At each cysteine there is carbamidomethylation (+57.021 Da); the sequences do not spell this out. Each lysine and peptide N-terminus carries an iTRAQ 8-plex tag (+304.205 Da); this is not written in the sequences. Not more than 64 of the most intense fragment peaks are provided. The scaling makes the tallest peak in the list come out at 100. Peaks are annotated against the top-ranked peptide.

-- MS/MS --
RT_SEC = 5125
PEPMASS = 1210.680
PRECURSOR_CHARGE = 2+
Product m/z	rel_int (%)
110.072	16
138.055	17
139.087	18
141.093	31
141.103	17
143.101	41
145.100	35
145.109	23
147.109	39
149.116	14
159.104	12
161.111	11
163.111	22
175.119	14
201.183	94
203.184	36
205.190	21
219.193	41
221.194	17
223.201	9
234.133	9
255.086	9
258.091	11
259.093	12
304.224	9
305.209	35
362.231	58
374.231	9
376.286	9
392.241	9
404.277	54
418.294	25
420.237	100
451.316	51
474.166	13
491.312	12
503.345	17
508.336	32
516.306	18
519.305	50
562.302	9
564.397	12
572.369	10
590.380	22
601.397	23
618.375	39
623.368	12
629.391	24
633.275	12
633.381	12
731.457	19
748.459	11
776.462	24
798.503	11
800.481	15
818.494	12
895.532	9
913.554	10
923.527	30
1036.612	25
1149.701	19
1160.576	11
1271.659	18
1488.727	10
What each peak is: 451.32 -> y1; 564.40 -> y2; 798.50 -> y4; 1271.66 -> y8; 362.23 -> b1; 516.31 -> b3; 629.39 -> b4; 776.46 -> b5; 923.53 -> b6; 1036.61 -> b7; 1149.70 -> b8; 601.40 -> a4; 895.53 -> a6; 474.17 -> internal PCTD; 562.30 -> internal PGLFF
Proposed peptide: GPGLFFILPCTDSFIK
Estimated confidence: confident, 99%
Monoisotopic mass: 2419.3435 Da
Backbone bonds with an ion: 10 of 15
Protein's organism: Homo sapiens
Order not shown by the fragments: P2-G3, P9-D12, S13-F14
Apparently also in the isolation window: DVVLSIVNDLTIAESNCPR (2+), giving 175.12 -> y1; 519.31 -> b2; 618.38 -> b3; 633.28 -> y5; 731.46 -> b4; 818.49 -> b5; 1160.58 -> y10

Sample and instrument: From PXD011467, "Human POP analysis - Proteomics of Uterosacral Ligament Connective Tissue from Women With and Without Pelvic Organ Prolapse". Sample species: Homo sapiens. Recorded for this sample: material: uterosacral ligament connective tissue. The proteins underwent trypsin digestion. MS used: Q Exactive.